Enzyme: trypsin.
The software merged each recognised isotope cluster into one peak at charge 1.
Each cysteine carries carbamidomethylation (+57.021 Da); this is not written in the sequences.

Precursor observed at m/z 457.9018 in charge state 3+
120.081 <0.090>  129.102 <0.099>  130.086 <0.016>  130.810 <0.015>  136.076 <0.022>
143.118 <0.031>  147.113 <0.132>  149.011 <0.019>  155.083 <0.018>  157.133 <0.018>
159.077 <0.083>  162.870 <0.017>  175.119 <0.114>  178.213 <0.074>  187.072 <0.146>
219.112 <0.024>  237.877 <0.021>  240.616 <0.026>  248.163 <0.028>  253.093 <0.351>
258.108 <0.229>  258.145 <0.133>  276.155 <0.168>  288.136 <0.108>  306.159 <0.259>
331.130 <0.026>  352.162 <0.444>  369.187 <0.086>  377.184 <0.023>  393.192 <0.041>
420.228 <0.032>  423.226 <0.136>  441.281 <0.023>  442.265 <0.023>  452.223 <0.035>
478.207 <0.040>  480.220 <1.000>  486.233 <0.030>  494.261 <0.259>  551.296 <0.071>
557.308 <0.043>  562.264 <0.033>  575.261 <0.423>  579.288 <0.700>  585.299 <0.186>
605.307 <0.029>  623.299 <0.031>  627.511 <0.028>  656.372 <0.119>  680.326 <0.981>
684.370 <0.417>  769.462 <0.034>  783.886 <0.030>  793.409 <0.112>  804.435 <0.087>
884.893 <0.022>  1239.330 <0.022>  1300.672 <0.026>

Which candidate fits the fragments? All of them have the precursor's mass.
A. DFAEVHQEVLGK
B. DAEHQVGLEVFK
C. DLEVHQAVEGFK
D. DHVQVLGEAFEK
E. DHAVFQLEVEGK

D, peptide DHVQVLGEAFEK. Count of matched b and y ions: 1 for A, 2 for B, 1 for C, 12 for D and 2 for E.

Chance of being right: 0.99
Peak labels:
Imm-F 120.08
y1-H2O 129.10
y1-NH3 130.09
y1 147.11
internal-GE-CO 159.08
internal-GE 187.07
internal-AF 219.11
b4++ 240.62
b2 253.09
internal-GEA 258.11
y2-H2O 258.15
y2 276.16
b3 352.16
y3 423.23
p-NH3+++ 452.22
b4 480.22
y4 494.26
y10-H2O++ 551.30
b5-NH3 562.26
b5 579.29
y5 623.30
y6 680.33
y7 793.41